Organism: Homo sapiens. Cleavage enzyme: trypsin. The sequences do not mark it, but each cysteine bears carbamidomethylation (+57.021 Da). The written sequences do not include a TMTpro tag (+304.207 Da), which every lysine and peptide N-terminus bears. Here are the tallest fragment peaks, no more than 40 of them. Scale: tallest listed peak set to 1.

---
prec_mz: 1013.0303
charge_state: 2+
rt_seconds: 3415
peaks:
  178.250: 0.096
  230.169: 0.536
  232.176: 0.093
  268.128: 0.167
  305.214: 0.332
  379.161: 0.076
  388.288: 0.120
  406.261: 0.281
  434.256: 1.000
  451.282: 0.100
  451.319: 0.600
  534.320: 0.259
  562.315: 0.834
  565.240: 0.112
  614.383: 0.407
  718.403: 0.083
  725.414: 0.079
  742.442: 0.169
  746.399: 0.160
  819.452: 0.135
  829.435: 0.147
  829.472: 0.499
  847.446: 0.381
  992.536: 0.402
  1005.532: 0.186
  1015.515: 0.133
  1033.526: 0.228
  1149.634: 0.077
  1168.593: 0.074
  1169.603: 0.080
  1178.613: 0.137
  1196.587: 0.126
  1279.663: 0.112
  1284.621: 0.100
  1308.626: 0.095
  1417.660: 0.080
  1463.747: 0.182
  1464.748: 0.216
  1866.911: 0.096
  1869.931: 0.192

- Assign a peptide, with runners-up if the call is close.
  EQPSTWYSQYK (confidence 99%)

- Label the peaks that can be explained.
  b1	434.256
b2	562.315
y1	451.319
y4	829.472
y2	614.383
y5	992.536
b5	847.446
intact tag	305.214
a1	406.261
a2	534.320
b6	1033.526
y9+i	1464.748
a6	1005.532
y9	1463.747
y3	742.442
b4	746.399
b5-H2O	829.435
y6	1178.613
a5	819.452
b6-H2O	1015.515
b7	1196.587
y7	1279.663
internal WYSQ	565.240
a4	718.403
a7+i	1169.603
y3-NH3	725.414
internal YSQ	379.161
a7	1168.593

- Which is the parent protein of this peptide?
  Isoform 2 of Collagen alpha-1(V) chain (COL5A1, P20908-2), residues 1698 to 1708.

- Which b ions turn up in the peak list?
  b1, b2, b4, b5, b6 and b7.